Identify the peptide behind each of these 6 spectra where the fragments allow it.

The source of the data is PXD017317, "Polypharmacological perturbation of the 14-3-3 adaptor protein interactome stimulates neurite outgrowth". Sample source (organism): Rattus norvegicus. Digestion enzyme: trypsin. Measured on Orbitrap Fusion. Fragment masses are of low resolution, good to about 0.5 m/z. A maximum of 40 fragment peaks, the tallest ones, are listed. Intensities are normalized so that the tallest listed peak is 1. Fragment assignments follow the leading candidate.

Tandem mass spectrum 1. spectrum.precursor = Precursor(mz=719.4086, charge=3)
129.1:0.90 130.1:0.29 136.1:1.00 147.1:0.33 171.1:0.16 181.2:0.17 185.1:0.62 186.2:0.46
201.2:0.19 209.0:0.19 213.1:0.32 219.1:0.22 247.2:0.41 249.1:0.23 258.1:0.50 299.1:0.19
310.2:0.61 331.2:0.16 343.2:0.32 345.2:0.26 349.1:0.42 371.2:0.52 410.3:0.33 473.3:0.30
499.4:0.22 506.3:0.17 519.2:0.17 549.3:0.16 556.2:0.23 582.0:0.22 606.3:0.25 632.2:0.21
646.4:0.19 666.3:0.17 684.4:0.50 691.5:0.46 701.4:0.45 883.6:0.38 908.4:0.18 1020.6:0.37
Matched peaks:
m/z 684.4: y6+
m/z 883.6: y8+
m/z 1020.6: y9+
m/z 908.4: y16++
m/z 213.1: b2+
m/z 666.3: y6-H2O+
m/z 549.3: b5-H2O+
m/z 185.1: a2+
Best match: LVEPQNQTLLHAQPIVSIR 75%

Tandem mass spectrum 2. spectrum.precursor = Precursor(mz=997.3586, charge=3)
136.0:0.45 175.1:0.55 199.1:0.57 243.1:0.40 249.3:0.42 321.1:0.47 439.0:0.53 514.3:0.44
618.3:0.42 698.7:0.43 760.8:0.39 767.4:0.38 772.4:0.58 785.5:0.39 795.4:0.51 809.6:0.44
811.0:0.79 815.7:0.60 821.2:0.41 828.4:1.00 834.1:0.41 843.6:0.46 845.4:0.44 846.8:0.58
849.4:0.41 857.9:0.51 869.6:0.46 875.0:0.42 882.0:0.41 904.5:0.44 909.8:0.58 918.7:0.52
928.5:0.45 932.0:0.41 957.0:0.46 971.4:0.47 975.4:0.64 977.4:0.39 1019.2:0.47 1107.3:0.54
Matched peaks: nothing assigned
Best match: no confident match

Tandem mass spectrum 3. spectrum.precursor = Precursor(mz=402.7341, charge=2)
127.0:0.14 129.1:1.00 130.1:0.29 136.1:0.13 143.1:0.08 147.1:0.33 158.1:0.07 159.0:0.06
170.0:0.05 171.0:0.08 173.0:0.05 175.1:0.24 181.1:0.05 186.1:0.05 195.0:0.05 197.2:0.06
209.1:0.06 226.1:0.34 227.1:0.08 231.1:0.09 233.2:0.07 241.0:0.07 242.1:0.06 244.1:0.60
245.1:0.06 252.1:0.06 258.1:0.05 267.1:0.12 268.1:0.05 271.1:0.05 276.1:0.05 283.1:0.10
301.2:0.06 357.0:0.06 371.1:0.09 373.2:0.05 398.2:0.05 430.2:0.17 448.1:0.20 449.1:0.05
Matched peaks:
m/z 147.1: y1+
m/z 244.1: y2+
m/z 173.0: b2+
m/z 301.2: b3+
m/z 448.1: b4+
m/z 129.1: y1-H2O+
m/z 226.1: y2-H2O+
m/z 283.1: b3-H2O+
m/z 430.2: b4-H2O+
m/z 449.1: b4+ isotope
Best match: GDKFIPK 80%

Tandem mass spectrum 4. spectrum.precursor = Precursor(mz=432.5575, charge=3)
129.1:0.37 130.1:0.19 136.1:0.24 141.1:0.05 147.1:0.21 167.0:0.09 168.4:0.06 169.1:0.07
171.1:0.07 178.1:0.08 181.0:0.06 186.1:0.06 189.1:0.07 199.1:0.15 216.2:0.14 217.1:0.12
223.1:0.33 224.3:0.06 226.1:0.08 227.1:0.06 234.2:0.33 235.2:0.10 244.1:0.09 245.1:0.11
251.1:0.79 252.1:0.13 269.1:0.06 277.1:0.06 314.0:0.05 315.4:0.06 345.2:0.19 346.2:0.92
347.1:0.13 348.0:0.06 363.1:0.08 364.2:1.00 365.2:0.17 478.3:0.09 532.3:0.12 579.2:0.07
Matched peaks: nothing assigned
Best match: none found

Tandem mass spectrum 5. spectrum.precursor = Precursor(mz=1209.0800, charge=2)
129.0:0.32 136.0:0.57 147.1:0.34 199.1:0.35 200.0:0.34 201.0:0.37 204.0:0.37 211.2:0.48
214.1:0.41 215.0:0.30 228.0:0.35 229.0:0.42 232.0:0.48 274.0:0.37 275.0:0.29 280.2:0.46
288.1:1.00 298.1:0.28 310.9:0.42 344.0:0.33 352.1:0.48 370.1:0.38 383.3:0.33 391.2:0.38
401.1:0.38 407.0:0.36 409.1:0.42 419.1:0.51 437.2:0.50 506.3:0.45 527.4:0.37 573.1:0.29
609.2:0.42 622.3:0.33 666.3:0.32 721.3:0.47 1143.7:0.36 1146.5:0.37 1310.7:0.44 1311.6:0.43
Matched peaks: nothing assigned
Best match: no confident match

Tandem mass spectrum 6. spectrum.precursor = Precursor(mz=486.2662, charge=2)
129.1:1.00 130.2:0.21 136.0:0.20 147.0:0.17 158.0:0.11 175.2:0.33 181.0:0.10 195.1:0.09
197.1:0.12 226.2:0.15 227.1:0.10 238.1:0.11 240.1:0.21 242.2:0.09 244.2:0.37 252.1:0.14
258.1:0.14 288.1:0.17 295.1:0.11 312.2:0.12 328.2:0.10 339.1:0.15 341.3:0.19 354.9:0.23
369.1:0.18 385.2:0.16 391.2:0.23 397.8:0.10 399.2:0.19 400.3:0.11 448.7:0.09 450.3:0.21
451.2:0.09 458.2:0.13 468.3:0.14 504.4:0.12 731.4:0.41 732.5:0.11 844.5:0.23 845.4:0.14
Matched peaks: nothing assigned
Best match: no confident match